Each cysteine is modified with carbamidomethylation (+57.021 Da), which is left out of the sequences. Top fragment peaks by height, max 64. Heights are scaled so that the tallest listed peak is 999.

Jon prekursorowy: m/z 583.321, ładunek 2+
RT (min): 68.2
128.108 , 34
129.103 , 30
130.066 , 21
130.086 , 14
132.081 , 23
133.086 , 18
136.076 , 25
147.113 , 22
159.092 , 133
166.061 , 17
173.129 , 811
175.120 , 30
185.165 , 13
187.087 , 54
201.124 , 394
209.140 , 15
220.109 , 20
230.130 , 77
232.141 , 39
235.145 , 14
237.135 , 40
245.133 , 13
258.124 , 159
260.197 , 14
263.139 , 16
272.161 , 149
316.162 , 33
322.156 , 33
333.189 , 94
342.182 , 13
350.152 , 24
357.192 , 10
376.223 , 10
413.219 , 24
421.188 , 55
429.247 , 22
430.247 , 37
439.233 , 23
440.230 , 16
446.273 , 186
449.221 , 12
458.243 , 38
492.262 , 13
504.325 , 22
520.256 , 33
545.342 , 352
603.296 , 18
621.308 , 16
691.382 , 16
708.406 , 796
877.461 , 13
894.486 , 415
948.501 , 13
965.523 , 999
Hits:
1) VTAWRYLEK (55%)
2) VTAWYRLEK (35%)
Two adjacent residues could be the other way round.
Measured neutral mass: 1164.627 Da
Fragment annotation under the best match: 147.113 y1, 708.406 y5, 894.486 y6, 965.523 y7, 201.124 b2, 272.161 b3, 458.243 b4, 129.103 y1-H2O, 130.086 y1-NH3, 691.382 y5-NH3, 877.461 y6-NH3, 439.233 y6-NH3 2+, 948.501 y7-NH3, 440.230 b4-H2O, 173.129 a2, 430.247 a4, 230.130 internal-AW-CO, 258.124 internal-AW, 136.076 imm Y, 159.092 imm W

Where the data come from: The peptides come from proteins digested with trypsin. Acquisition: HCD on Q Exactive.